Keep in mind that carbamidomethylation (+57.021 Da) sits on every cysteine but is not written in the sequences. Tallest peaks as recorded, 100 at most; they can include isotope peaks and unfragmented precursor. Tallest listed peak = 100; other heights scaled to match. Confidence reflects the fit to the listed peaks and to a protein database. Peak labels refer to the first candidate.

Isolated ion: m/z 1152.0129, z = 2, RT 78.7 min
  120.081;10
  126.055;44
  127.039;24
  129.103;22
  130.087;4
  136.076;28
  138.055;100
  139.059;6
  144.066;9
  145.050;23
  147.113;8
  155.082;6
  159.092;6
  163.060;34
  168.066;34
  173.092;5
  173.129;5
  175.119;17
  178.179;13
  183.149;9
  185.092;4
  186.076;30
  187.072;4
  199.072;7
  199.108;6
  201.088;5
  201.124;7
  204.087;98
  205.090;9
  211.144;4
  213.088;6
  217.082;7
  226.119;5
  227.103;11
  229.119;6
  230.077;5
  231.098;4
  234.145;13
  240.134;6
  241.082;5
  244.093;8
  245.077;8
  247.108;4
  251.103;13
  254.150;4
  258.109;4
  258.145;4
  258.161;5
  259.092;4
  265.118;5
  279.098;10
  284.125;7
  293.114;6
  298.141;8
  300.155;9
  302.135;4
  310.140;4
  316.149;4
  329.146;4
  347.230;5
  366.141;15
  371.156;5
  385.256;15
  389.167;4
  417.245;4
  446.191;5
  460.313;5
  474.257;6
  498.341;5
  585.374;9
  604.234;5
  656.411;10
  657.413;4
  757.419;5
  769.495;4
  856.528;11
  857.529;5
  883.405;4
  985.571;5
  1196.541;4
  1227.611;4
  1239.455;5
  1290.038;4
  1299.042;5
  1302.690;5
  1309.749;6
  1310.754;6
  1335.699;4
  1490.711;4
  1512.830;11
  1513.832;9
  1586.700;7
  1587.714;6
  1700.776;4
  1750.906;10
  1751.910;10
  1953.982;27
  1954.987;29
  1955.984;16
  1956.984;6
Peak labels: y1 +R (175.119), y3 +LE (417.245), y10 (1227.611), y13 +EDN[Deamidated] (1586.700), b5 (604.234), immonium Y (136.076), y13 13C (1587.714)
Putative peptide: SSEYHLEDN[Deamidated]AAYYLNDLER
Estimated confidence: low

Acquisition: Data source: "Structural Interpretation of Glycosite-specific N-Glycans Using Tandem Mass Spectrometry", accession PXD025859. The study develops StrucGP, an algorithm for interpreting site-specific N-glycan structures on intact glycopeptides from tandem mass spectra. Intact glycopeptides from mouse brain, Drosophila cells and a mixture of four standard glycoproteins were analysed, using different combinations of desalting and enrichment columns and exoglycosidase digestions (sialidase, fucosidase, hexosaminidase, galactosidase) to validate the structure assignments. Recorded for this sample: organism: Mus musculus; material: brain; treatment: sialidase. Cleavage enzyme: trypsin. The mass spectrometer used was Orbitrap Fusion Lumos, with HCD as the fragmentation method.